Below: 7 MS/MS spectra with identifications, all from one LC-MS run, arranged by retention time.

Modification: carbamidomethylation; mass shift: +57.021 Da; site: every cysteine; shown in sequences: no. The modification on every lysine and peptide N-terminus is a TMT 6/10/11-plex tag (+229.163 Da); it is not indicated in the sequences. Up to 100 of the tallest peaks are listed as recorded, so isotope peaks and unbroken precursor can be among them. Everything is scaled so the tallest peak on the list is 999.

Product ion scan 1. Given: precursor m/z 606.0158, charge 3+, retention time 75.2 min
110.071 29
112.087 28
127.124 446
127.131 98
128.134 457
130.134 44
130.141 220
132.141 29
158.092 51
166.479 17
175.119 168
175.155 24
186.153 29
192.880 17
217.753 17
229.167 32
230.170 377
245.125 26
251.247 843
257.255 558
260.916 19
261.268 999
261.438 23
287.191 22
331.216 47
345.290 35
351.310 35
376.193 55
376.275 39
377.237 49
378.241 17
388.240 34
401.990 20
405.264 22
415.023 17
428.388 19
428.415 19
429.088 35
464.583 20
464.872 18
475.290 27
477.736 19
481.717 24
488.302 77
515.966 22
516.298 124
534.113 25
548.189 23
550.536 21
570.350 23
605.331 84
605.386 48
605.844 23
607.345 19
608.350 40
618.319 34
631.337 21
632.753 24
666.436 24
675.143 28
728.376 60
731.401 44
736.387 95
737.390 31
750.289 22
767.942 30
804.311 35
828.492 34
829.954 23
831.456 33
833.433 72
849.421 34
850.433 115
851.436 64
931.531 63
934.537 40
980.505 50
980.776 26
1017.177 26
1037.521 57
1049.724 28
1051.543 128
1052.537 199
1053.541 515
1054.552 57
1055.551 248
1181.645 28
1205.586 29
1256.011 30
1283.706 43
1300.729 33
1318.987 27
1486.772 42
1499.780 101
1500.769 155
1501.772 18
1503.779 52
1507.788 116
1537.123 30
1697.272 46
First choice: TGQPDKLLENSR
P(correct): 90%
Lower-ranked matches: nothing close
Interpreted peaks:
- immonium R-NH3, 112.087
- reporter, 127.124
- reporter, 127.131
- reporter, 128.134
- reporter, 130.134
- reporter, 130.141
- y1-NH3+, 158.092
- y1+, 175.119
- intact tag, 230.170
- y2-NH3+, 245.125
- b1+, 331.216
- y3+, 376.193
- b2+, 388.240
- a3+, 488.302
- b3+, 516.298
- y5+, 618.319
- b5+, 728.376
- y6+, 731.401
- y9-NH3+, 1283.706
- y9+, 1300.729

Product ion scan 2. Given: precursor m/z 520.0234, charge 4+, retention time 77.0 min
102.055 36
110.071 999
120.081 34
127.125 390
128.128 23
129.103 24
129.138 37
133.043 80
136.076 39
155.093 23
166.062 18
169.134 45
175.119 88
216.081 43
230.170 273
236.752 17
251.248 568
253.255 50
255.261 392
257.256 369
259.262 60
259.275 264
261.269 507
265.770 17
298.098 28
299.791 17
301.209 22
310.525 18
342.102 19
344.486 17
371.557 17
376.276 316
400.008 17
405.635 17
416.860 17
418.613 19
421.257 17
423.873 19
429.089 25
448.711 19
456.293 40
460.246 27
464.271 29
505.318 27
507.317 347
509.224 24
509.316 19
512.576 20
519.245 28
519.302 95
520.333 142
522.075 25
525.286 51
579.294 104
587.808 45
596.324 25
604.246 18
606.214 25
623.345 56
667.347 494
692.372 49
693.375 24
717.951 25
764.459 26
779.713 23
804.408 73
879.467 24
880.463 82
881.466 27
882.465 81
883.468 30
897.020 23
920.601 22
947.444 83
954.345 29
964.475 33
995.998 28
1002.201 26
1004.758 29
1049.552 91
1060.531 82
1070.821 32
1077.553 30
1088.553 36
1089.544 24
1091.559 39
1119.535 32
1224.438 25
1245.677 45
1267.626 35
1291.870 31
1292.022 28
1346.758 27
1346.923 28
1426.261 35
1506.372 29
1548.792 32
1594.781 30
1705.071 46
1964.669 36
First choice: AYDRDNIPVHCMK
P(correct): 99%
Lower-ranked matches: nothing close
Interpreted peaks:
- immonium H, 110.071
- reporter, 127.125
- reporter, 128.128
- reporter, 129.138
- immonium C(cam), 133.043
- immonium Y, 136.076
- intact tag, 230.170
- b1+, 301.209
- y1+, 376.276
- b2+, 464.271
- y2+, 507.317
- b3+, 579.294
- b8++, 587.808
- y3+, 667.347
- y4+, 804.408
- b6-NH3+, 947.444
- b6+, 964.475
- b7-NH3+, 1060.531
- b7+, 1077.553

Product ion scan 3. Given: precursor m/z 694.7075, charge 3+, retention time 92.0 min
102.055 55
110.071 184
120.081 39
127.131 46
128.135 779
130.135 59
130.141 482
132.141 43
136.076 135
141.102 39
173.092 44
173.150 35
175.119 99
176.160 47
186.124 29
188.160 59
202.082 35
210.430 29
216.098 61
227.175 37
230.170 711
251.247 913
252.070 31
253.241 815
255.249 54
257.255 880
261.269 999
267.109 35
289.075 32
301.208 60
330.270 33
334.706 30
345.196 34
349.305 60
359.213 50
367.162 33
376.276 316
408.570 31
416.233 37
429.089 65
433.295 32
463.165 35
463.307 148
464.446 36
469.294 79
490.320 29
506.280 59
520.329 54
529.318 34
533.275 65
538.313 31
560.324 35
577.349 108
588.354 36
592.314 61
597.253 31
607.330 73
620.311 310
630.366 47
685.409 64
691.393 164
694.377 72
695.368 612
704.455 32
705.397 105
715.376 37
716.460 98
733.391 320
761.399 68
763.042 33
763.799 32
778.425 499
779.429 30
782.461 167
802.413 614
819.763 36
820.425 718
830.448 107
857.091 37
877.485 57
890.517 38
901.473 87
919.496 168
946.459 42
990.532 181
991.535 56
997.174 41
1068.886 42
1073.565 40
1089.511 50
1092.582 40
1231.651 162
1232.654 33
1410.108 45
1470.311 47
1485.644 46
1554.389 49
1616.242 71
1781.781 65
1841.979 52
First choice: SESSLSVATNVSNNSK
P(correct): 99%
Lower-ranked matches: nothing close
Interpreted peaks:
- immonium E, 102.055
- reporter, 127.131
- reporter, 128.135
- reporter, 130.135
- reporter, 130.141
- intact tag, 230.170
- y1+, 376.276
- y2+, 463.307
- b3+, 533.275
- y3-NH3+, 560.324
- y3+, 577.349
- a4+, 592.314
- b4+, 620.311
- y4+, 691.393
- a5+, 705.397
- b5-H2O+, 715.376
- b5+, 733.391
- y5-NH3+, 761.399
- y5+, 778.425
- y5+ isotope, 779.429
- b6-H2O+, 802.413
- b6+, 820.425
- y6+, 877.485
- b7-H2O+, 901.473
- b7+, 919.496
- b8+, 990.532
- b8+ isotope, 991.535
- b9-H2O+, 1073.565
- y8+, 1092.582

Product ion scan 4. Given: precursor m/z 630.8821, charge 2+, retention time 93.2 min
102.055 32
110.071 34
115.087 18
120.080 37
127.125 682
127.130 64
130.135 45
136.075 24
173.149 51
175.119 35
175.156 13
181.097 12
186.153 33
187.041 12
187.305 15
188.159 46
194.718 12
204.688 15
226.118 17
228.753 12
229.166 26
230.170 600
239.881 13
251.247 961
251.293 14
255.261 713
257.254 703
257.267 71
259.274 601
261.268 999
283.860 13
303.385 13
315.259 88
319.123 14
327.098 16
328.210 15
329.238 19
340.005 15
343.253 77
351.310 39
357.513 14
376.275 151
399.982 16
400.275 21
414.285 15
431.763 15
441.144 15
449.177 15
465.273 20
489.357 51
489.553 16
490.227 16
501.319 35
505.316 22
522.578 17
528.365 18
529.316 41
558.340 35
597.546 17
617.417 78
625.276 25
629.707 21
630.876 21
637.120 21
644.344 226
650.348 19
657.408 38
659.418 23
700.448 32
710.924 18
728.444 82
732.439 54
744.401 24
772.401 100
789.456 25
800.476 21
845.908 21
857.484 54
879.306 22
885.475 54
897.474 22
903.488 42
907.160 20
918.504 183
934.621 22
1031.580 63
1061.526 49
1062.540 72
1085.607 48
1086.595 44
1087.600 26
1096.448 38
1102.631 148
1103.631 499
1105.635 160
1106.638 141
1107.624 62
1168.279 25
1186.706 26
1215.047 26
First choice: LGEDQLK
P(correct): 90%
Lower-ranked matches: nothing close
Interpreted peaks:
- immonium E, 102.055
- reporter, 127.125
- reporter, 127.130
- reporter, 130.135
- intact tag, 230.170
- a1+, 315.259
- b1+, 343.253
- y1+, 376.275
- b2+, 400.275
- y2+, 489.357
- a3+, 501.319
- b3+, 529.316
- y3+, 617.417
- precursor++, 630.876
- b4+, 644.344
- y4+, 732.439
- a5+, 744.401
- b5+, 772.401
- a6+, 857.484
- b6+, 885.475
- y6+, 918.504

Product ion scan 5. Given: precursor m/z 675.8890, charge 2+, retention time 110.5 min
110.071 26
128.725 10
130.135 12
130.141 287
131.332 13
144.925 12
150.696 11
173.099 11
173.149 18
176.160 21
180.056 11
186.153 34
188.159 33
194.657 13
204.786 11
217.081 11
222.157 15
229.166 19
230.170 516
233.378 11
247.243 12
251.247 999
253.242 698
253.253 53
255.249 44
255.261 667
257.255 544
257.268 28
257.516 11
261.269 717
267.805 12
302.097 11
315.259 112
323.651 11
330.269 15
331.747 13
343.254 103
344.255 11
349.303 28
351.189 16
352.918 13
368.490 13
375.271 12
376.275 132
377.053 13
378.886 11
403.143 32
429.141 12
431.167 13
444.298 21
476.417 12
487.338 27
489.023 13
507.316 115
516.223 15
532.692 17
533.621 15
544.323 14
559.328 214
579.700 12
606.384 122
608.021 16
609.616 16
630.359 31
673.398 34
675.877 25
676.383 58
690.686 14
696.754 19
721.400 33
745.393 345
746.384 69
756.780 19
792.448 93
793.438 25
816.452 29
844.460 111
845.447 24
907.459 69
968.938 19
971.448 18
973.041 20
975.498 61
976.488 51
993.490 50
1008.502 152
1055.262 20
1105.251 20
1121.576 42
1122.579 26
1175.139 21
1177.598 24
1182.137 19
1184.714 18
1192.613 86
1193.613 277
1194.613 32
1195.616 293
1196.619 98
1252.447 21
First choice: LTDADVMK
P(correct): 99%
Lower-ranked matches: nothing close
Interpreted peaks:
- reporter, 130.135
- reporter, 130.141
- intact tag, 230.170
- a1+, 315.259
- b1+, 343.254
- b1+ isotope, 344.255
- y1+, 376.275
- b2+, 444.298
- y2+, 507.316
- b3+, 559.328
- y3+, 606.384
- b5+, 745.393
- y5+, 792.448
- b6+, 844.460
- b7+, 975.498

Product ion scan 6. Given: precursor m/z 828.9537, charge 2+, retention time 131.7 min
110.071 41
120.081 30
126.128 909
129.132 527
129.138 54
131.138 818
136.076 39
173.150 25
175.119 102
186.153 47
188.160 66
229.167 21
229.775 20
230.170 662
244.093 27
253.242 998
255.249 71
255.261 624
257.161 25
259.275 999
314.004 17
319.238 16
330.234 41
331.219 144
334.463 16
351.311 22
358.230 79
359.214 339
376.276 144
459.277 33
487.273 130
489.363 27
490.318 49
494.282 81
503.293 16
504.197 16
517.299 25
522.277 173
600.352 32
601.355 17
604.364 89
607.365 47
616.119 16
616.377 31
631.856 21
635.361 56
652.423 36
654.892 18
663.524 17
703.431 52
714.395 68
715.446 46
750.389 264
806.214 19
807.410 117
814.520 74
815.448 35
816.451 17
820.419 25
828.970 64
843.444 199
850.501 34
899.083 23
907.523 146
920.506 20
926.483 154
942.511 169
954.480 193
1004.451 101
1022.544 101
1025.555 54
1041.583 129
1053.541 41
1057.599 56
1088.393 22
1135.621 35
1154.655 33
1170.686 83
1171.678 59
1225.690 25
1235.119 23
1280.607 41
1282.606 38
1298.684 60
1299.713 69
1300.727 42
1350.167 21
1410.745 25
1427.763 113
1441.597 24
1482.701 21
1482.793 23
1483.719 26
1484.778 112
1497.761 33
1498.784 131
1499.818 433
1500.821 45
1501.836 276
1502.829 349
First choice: EYIDGFVNNK
P(correct): 99%
Lower-ranked matches: nothing close
Interpreted peaks:
- immonium F, 120.081
- reporter, 126.128
- reporter, 129.132
- reporter, 129.138
- reporter, 131.138
- immonium Y, 136.076
- intact tag, 230.170
- a1+, 331.219
- b1+, 359.214
- y1+, 376.276
- y2+, 490.318
- a2+, 494.282
- b2+, 522.277
- y3+, 604.364
- a3+, 607.365
- b3+, 635.361
- y4+, 703.431
- b4+, 750.389
- b5+, 807.410
- y5+, 850.501
- y6+, 907.523
- a6+, 926.483
- b6+, 954.480
- y7+, 1022.544
- a7+, 1025.555
- b7+, 1053.541
- y8+, 1135.621
- y9+, 1298.684

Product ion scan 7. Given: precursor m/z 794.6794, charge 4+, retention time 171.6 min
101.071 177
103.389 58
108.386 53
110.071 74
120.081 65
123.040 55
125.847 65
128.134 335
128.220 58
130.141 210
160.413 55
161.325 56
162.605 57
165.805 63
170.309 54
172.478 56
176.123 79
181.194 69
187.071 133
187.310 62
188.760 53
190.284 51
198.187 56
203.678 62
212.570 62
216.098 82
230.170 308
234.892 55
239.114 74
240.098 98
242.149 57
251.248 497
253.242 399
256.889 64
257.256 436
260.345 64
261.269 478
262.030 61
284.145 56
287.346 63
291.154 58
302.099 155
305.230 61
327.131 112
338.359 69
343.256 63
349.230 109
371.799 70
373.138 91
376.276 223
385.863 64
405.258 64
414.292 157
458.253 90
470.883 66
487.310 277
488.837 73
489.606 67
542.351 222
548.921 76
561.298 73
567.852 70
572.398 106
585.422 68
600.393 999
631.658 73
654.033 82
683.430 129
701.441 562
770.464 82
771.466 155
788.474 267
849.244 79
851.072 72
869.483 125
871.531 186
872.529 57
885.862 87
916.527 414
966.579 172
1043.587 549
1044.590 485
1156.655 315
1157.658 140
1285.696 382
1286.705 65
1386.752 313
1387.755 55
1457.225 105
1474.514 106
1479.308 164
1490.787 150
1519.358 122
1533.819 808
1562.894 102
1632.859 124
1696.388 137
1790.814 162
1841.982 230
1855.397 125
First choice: LSGITSQQIADGEIFTEIGDQNKPR
P(correct): 99%
Lower-ranked matches: nothing close
Interpreted peaks:
- immonium Q, 101.071
- immonium F, 120.081
- reporter, 128.134
- reporter, 130.141
- intact tag, 230.170
- int DGE, 302.099
- b1+, 343.256
- int ADGE, 373.138
- b3+, 487.310
- a4+, 572.398
- b4+, 600.393
- b5-H2O+, 683.430
- b5+, 701.441
- b6-H2O+, 770.464
- b6+, 788.474
- y5+, 871.531
- y5+ isotope, 872.529
- b7+, 916.527
- y7+, 1043.587
- y7+ isotope, 1044.590
- y8+, 1156.655
- y8+ isotope, 1157.658
- y9+, 1285.696
- y9+ isotope, 1286.705
- y10+, 1386.752
- y10+ isotope, 1387.755
- y11+, 1533.819

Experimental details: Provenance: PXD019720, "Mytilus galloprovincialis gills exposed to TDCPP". The sample is from Mytilus galloprovincialis. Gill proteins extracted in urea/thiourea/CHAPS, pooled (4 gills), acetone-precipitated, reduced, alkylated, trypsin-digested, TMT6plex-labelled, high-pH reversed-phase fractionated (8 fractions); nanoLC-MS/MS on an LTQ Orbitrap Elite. Sample details: run type: fraction series; material: gills; mixed conditions: control, solvent control (acetone) and TDCPP 10 µg/L at 7 and 28 days; extract: high pH reversed-phase peptide fraction; fraction: fraction 4. enzyme=trypsin. Measurements were performed with LTQ Orbitrap Elite as the instrument.